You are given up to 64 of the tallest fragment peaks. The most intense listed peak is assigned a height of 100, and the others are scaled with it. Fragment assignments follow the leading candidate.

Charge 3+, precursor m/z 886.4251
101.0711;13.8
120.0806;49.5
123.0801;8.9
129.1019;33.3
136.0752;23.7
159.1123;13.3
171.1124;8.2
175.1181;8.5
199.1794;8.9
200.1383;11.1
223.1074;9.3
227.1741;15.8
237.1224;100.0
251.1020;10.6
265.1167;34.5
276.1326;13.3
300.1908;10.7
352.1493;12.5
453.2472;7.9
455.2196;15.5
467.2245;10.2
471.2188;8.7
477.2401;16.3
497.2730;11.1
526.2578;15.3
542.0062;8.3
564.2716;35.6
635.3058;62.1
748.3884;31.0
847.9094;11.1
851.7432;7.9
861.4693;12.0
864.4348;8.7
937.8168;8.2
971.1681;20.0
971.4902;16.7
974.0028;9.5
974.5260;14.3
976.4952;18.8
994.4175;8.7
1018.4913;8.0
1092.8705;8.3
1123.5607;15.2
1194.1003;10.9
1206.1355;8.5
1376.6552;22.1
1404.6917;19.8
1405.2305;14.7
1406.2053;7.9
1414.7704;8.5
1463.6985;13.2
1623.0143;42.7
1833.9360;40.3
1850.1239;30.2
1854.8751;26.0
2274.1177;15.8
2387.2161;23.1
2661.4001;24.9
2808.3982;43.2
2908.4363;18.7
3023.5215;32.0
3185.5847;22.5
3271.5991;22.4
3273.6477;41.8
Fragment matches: immonium Q 101.0711 | immonium F 120.0806 | y1 175.1181 | y4 477.2401 | b6-H2O 526.2578 | y5 564.2716 | y6 635.3058 | y7 748.3884 | y8 861.4693 | y9 976.4952 | y10 1123.5607 | y16 1854.8751
Suggested sequence: AAQSSVTASPQTEEFFDLIASSQSR (confidence 90%)
Molecular formula: C113H177N31O43 | Theoretical neutral mass: 2656.2617 Da | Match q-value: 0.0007 | Protein match: G-protein-signaling modulator 1 (Gpsm1, Q6IR34) | Residues: 535-559

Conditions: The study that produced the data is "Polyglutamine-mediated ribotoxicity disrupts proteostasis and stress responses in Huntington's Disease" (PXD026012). The study's record names Homo sapiens and Mus musculus. Experimental condition: method: HCD, Orbitrap MS/MS peak list (MaxQuant). Digestion was done with trypsin. These are deconvoluted peaks, so an ion of higher charge, the precursor included, can appear at its 1+ m/z.